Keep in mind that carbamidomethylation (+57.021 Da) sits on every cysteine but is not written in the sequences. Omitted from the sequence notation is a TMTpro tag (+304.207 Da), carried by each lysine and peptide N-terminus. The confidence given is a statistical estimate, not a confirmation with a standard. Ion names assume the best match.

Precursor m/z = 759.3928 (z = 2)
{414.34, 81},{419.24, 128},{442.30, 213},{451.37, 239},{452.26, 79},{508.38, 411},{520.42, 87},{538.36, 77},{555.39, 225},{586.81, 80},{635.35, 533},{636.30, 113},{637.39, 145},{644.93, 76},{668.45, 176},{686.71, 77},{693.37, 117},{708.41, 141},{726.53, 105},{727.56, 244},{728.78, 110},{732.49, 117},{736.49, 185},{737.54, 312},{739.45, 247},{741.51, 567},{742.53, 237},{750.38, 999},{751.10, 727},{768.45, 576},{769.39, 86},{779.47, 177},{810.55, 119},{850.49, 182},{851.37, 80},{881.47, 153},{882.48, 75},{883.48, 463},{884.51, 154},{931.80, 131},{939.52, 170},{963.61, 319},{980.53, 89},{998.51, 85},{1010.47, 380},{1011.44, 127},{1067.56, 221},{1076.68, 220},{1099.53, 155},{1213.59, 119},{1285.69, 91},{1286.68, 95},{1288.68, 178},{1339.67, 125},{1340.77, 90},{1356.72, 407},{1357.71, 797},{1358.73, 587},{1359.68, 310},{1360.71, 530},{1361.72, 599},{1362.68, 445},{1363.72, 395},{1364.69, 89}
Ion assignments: {"y1": 451.37, "y2": 508.38, "y3": 637.39, "y4": 768.45, "y5": 883.48, "y5 2+": 442.30, "y6": 998.51, "y7": 1099.53, "b1": 419.24, "b2": 520.42, "b3": 635.35, "b5": 881.47, "b6": 1010.47, "b7": 1067.56, "y6-H2O": 980.53, "y1 13C": 452.26, "b3 13C": 636.30, "y4 13C": 769.39, "b5 13C": 882.48, "y5 13C": 884.51, "b6 13C": 1011.44}
Shortlist:
* NTDDMEGK, high
PTMs: only the fixed ones; Monoisotopic mass: 1516.7689 Da; Intensity explained: 29%; Bond coverage: 7 of 7; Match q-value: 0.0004; From protein: Zinc finger, DBF-type containing 2 (Zdbf2, D4A582); Taxon: Rattus norvegicus; Precursor neutral mass: 1516.771 Da

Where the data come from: The sample is from Rattus norvegicus. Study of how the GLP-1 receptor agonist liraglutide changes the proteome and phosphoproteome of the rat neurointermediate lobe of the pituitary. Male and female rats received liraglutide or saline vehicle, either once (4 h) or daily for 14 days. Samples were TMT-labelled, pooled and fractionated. Experimental condition: material: neurointermediate lobe of pituitary; strain: Sprague Dawley; fraction: 10. The protease used was trypsin. Measured on Orbitrap Fusion Lumos (CID). Fragment tolerance: 0.5 m/z.